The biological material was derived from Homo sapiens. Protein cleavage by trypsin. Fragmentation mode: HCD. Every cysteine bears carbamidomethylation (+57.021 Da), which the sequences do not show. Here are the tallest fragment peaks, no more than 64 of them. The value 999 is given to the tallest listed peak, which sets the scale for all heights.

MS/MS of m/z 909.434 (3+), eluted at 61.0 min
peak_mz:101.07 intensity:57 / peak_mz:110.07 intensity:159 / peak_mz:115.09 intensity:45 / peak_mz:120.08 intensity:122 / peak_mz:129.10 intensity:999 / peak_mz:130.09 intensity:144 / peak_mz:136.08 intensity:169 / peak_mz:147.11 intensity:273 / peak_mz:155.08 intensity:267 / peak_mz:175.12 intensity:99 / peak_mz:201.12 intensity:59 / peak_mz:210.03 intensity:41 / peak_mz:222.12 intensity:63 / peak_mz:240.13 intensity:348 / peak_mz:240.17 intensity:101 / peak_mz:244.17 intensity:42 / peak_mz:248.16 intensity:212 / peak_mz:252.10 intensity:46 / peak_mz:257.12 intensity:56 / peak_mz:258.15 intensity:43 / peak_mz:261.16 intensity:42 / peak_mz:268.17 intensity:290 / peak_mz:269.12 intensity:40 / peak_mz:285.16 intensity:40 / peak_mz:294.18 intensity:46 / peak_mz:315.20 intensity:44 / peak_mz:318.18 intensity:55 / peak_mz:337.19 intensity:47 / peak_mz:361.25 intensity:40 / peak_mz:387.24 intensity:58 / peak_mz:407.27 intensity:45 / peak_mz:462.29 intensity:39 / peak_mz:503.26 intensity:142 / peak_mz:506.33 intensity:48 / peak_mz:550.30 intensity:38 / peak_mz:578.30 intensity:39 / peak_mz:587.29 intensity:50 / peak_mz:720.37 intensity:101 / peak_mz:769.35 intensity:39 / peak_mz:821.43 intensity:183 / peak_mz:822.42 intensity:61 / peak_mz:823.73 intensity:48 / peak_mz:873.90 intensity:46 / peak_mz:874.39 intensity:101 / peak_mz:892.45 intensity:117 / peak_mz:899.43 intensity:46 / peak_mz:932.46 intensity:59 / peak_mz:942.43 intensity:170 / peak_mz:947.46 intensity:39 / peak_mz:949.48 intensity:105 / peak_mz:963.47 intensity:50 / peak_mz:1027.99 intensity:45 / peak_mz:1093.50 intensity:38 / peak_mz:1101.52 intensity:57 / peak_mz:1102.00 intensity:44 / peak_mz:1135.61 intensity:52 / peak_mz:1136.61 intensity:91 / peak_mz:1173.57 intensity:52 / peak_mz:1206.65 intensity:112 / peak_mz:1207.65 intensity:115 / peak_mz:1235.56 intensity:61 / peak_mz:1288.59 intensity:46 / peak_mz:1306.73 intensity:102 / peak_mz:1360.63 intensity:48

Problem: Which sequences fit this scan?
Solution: EKPGIFYQQEFADSHQTEETLTK [0.99]

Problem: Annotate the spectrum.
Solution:
101.07	imm(Q)
110.07	imm(H)
120.08	imm(F)
129.10	y1-H2O
130.09	y1-NH3
136.08	imm(Y)
147.11	y1
240.13	b2-H2O
248.16	y2
258.15	b2
268.17	internal PGI
318.18	internal GIF
337.19	b3-H2O
361.25	y3
462.29	y4
578.30	internal PGIFY
587.29	y10^2
720.37	y6
821.43	y7
823.73	y21^3
873.90	y15-NH3^2
932.46	y8-NH3
949.48	y8
1101.52	y18^2
1173.57	y10
1288.59	y11